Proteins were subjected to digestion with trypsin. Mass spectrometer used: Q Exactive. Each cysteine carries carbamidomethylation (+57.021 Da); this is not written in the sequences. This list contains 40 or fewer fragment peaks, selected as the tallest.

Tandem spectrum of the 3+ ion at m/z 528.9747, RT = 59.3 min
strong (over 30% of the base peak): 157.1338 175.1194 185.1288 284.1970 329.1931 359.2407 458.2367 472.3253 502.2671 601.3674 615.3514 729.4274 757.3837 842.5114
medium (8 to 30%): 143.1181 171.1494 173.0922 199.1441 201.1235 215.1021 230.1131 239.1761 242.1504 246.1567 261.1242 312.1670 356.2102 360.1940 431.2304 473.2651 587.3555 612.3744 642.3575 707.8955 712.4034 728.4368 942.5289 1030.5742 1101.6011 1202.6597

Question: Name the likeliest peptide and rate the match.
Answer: ALVVTAGMIQEILAR
P(correct): 99%

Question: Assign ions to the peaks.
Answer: y6 at 729.4274; b2 at 185.1288; y5 at 601.3674; a2 at 157.1338; y1 at 175.1194; y4 at 472.3253; y3 at 359.2407; b3 at 284.1970; y7 at 842.5114; y12-H2O++ at 642.3575; y2 at 246.1567; y9 at 1030.5742; y6-NH3 at 712.4034; internal VT at 201.1235; internal VV-CO at 171.1494; y6-H2O++ at 356.2102; internal TAG at 230.1131; y11 at 1202.6597; internal TA at 173.0922; y10 at 1101.6011; b7 at 612.3744; internal VV at 199.1441; internal IQ at 242.1504

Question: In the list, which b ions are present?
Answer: b2, b3 and b7.